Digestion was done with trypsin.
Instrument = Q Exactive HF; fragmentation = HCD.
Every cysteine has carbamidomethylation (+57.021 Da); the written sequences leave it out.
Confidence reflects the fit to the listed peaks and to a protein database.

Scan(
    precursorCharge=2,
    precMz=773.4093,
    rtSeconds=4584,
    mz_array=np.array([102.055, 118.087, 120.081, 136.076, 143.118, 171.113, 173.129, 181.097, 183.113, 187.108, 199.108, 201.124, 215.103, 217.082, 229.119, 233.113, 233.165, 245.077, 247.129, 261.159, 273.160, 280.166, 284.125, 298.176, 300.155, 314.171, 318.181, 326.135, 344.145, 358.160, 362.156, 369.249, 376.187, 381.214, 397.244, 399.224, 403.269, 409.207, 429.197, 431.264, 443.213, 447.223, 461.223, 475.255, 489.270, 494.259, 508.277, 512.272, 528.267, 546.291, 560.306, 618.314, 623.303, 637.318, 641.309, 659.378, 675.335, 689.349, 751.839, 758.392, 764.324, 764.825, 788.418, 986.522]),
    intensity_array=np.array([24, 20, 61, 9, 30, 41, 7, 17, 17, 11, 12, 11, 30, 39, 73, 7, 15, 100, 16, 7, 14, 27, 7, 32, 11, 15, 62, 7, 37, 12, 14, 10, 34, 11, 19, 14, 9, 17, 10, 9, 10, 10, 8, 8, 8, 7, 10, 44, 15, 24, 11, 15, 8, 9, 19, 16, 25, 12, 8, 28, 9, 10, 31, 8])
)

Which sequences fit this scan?
AVFIDLEPTVVDEV
Match probability: 99%

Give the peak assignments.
{"118.087": "y1 +V", "247.129": "y2 +E", "362.156": "y3 +D", "461.223": "y4 +V", "758.392": "y7 +PTV", "171.113": "b2 +AV", "318.181": "b3 +F", "431.264": "b4 +I", "546.291": "b5 +D", "659.378": "b6 +L", "788.418": "b7 +E", "986.522": "b9 +PT", "229.119": "y2-H2O", "344.145": "y3-H2O", "443.213": "y4-H2O", "143.118": "a2", "403.269": "a4", "280.166": "PTV-H2O internal", "298.176": "PTV internal", "314.171": "VVD internal", "358.160": "DLE internal", "376.187": "FID internal", "397.244": "PTVV internal", "475.255": "VFID internal", "489.270": "FIDL internal", "512.272": "PTVVD internal", "641.309": "PTVVDE internal", "102.055": "E immonium", "120.081": "F immonium"}

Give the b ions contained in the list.
b2, b3, b4, b5, b6, b7 and b9.